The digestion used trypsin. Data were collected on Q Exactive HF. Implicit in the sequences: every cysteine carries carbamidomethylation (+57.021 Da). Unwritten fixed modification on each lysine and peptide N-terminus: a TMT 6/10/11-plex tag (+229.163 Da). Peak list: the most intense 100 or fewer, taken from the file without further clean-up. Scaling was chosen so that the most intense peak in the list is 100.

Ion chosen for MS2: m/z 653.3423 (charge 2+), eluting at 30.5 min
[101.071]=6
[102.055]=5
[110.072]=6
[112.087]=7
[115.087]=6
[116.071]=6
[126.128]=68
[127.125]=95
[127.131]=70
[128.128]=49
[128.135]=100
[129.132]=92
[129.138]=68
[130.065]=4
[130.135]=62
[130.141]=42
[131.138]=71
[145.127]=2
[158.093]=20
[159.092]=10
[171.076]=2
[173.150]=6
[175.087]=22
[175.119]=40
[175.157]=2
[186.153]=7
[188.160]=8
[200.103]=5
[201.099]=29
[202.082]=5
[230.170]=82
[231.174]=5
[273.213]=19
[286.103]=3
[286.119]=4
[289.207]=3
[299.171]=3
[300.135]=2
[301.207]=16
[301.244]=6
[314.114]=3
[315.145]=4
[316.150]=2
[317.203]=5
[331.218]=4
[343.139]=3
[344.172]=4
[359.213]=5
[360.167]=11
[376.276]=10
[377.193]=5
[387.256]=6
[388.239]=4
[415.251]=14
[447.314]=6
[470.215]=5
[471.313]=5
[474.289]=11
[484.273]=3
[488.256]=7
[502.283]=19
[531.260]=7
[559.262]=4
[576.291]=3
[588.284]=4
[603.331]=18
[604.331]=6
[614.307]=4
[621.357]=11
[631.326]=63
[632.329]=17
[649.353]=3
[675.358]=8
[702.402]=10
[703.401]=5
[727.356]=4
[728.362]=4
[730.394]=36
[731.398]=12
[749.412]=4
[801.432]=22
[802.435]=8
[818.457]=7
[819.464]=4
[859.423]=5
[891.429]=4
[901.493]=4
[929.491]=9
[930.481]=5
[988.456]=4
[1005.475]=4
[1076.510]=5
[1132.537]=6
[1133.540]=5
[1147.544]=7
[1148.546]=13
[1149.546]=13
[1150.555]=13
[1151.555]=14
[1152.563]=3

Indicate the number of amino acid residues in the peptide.
It has 9 residues.

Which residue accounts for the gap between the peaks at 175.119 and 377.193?
Gap: 202.074 | Match: tryptophan (W) with oxidation | Residue mass: 202.074

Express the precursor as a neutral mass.
The calculation (m/z − 1.00728) × 2 returns 1304.670 Da.

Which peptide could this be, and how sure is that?
ANSEVAQW(ox)R 90%

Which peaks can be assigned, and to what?
101.071 is immonium Q, 102.055 is immonium E, 112.087 is immonium R-17, 126.128 is tag reporter, 127.125 is tag reporter, 127.131 is tag reporter, 128.128 is tag reporter, 128.135 is tag reporter, 129.132 is tag reporter, 129.138 is tag reporter, 130.135 is tag reporter, 130.141 is tag reporter, 131.138 is tag reporter, 158.093 is y1-17, 159.092 is immonium W, 175.119 is y1, 200.103 is int AQ, 202.082 is int NS, 230.170 is whole tag, 231.174 is whole tag isotope, 273.213 is a1, 299.171 is int VAQ, 301.207 is b1, 316.150 is int SEV, 360.167 is y2-17, 377.193 is y2, 387.256 is a2, 415.251 is b2, 474.289 is a3, 484.273 is b3-18, 502.283 is b3, 559.262 is y4-17, 576.291 is y4, 603.331 is a4, 604.331 is a4 isotope, 631.326 is b4, 632.329 is b4 isotope, 675.358 is y5, 702.402 is a5, 703.401 is a5 isotope, 730.394 is b5, 731.398 is b5 isotope, 801.432 is b6, 802.435 is b6 isotope, 891.429 is y7, 901.493 is a7, 929.491 is b7, 988.456 is y8-17, 1005.475 is y8

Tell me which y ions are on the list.
y1, y2, y4, y5, y7 and y8.

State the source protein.
Myosin-2 (Myh2, G3UW82), residues 1371 to 1379 (shared; other genes: 7).

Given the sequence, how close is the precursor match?
We calculate m/z 653.3411, so the error is +1.9 ppm.

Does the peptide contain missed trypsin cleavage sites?
No missed sites.